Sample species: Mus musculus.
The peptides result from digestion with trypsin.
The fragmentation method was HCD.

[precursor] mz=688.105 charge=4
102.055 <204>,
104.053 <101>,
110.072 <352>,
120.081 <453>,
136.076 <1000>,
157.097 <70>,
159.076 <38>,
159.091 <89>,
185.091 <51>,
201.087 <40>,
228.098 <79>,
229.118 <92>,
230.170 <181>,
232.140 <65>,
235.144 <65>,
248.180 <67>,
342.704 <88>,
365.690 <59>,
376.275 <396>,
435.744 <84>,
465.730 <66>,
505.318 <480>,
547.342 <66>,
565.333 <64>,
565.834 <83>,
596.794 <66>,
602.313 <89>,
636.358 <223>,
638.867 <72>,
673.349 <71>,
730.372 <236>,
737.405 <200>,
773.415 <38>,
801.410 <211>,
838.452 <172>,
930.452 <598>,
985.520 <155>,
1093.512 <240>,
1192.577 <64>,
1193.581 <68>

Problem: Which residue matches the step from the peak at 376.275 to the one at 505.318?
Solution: Observed difference: 129.043. Matching residue: glutamate (E). Residue mass: 129.043.

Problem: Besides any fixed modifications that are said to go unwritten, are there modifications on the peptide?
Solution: Yes, it carries a TMT 6/10/11-plex tag on the N-terminus and a TMT 6/10/11-plex tag on K21.

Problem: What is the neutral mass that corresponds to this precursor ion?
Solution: That works out to 2748.391 Da: (m/z − 1.00728) × 4.

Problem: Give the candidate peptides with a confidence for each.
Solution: (tmt)-WGEAGAEYVVESTGVFTTMEK(tmt)
Estimated probability: 0.99
Alternative assignments: none found

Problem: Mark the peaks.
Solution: 376.275 -> y1 | 505.318 -> y2 | 636.358 -> y3 | 737.405 -> y4 | 838.452 -> y5 | 985.520 -> y6 | 602.313 -> b3 | 673.349 -> b4 | 730.372 -> b5 | 801.410 -> b6 | 930.452 -> b7 | 1093.512 -> b8 | 1192.577 -> b9 | 773.415 -> a6 | 157.097 -> int. GV | 159.076 -> int. TG | 201.087 -> int. EA | 229.118 -> int. VE | 102.055 -> immonium E | 104.053 -> immonium M | 120.081 -> immonium F | 136.076 -> immonium Y | 159.091 -> immonium W | 230.170 -> tag ion | 1193.581 -> b9 isotope

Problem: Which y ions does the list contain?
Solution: y1, y2, y3, y4, y5 and y6.